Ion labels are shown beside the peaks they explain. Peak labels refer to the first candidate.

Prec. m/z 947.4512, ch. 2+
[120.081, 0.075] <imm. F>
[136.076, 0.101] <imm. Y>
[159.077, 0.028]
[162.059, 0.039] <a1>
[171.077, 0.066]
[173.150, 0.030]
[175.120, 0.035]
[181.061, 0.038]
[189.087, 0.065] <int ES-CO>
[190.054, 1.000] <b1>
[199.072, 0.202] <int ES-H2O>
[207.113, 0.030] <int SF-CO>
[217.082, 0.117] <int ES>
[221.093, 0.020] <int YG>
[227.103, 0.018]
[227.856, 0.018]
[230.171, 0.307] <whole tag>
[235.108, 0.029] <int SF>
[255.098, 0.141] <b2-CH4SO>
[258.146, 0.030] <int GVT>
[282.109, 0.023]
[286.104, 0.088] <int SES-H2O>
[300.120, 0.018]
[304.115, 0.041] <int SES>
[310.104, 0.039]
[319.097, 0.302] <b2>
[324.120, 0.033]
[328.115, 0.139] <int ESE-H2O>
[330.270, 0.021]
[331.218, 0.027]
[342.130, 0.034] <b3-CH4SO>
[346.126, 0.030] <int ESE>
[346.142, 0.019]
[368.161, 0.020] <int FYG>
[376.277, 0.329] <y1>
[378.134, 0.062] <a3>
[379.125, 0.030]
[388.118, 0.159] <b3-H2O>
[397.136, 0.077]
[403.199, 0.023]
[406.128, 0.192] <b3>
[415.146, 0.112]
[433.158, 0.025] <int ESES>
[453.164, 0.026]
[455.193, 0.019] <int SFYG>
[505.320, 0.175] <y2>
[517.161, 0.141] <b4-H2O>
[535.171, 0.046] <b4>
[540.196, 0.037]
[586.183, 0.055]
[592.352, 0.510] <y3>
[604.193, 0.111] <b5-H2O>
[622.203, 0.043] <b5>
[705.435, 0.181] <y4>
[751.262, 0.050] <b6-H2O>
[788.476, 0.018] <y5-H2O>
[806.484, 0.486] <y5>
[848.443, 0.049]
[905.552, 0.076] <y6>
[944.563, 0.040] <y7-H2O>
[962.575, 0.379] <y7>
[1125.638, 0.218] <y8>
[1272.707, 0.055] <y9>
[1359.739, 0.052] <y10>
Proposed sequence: [Acetyl]-M[Oxidation]ESESFYGVTLSEK[TMT6plex] (confidence 0.99)
Chemical formula: C80[13C]4H129N16[15N]O30S; Theoretical neutral mass: 1892.8917 Da; Share of listed intensity explained: 88%; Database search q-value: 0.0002; Protein: GEO09167p1 (Nph, Q9VAC4); Position in protein: 1-14; Protein's organism: Drosophila melanogaster; Measured neutral mass: 1892.888 Da; Order not shown by the fragments: none

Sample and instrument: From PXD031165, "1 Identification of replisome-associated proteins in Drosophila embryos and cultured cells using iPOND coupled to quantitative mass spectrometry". Species: Drosophila melanogaster. Sample details: extract: iPOND streptavidin pull-down of EdU-labelled nascent chromatin; multiplexed conditions: EdU pulse and thymidine chase replicates. The protein sample was treated with trypsin for digestion. Fragmentation mode: HCD.